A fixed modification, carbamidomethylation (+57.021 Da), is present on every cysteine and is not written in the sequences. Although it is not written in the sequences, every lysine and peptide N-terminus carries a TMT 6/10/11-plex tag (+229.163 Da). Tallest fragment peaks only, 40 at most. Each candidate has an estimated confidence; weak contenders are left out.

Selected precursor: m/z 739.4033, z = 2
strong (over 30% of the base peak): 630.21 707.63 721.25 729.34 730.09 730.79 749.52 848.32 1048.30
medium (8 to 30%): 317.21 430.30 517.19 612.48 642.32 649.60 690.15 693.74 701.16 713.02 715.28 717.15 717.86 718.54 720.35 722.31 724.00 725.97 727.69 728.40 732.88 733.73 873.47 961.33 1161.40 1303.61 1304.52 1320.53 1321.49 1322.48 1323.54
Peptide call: SISIVGSCVGNR (confidence 0.99)
Modified residues: only the fixed ones; Calculated mass: 1476.7922 Da; Precursor error: -0.1 ppm; Share of listed intensity explained: 39%; Bond coverage: 7 of 11; Protein match: Alcohol dehydrogenase 5 (ADH5, P38113); Organism: Saccharomyces cerevisiae; Residues the ladder does not order: G6-S7, C8-N11
Matched peaks:
ion	m/z
b1	317.21
b2	430.30
b3	517.19
b4	630.21
b5	729.34
parent-H2O++	730.09
y7	749.52
y8	848.32
b7	873.47
y9	961.33
y10	1048.30
y11	1161.40
b11	1303.61
b11 isotope	1304.52

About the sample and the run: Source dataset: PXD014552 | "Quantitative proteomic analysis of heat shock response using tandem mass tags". The sample material stems from Saccharomyces cerevisiae. Conditions of this sample: run type: fraction series; method: TMT 2-plex, multinotch SPS-MS3, Orbitrap Fusion; fraction: fraction 1. Expect fragment mass errors of up to 0.5 m/z.